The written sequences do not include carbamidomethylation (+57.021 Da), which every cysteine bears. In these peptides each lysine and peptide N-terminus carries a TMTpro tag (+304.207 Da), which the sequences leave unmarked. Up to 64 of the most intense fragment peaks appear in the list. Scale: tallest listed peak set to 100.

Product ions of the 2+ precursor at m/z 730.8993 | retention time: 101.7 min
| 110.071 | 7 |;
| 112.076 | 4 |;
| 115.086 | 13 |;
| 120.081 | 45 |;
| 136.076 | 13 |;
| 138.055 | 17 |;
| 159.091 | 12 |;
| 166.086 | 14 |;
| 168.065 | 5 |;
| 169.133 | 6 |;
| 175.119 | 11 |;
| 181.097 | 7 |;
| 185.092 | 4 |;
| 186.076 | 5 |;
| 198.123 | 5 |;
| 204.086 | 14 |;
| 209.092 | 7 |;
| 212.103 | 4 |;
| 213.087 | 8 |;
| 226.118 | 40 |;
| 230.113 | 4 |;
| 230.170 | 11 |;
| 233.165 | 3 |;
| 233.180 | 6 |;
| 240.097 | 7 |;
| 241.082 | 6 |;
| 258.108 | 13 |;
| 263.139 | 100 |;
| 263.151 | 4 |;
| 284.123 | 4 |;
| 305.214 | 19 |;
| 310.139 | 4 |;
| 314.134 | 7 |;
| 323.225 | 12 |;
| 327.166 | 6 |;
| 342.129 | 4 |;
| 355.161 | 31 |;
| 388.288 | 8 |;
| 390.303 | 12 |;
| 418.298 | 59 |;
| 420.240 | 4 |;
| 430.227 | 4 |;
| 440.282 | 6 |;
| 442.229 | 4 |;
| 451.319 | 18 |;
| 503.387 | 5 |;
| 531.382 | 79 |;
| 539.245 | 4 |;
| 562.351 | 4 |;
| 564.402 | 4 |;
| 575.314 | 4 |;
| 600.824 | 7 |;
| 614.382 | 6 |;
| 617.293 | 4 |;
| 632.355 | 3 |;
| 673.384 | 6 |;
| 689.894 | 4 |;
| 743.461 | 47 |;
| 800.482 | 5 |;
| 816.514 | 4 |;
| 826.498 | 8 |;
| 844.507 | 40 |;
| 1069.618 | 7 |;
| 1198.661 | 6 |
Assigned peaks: 263.14: y2, 531.38: b2, 418.30: b1, 743.46: b4, 120.08: imm. F, 844.51: b5, 226.12: internal-PQ, 355.16: internal-PQE, 305.21: whole tag, 166.09: y1, 258.11: internal-QE, 390.30: a1, 826.50: b5-H2O, 213.09: internal-PD, 314.13: internal-PDT, 1069.62: b7, 240.10: internal-QE-H2O, 1198.66: b8, 327.17: internal-TPQ, 198.12: internal-PQ-CO, 503.39: a2, 617.29: y5, 816.51: a5, 539.25: internal-PDTPQ, 230.11: internal-QE-CO, 185.09: internal-PD-CO
Candidates:
  ILPDTPQEPF (99%)
Precursor error: -2.9 ppm; Protein match: Collagen alpha-1(XIV) chain (COL14A1, Q05707); Residues: 1294-1303; Precursor neutral mass: 1459.784 Da

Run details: Material from Homo sapiens was analysed. Digestion protease: trypsin. Spectra from Orbitrap Exploris 480, fragmentation method HCD.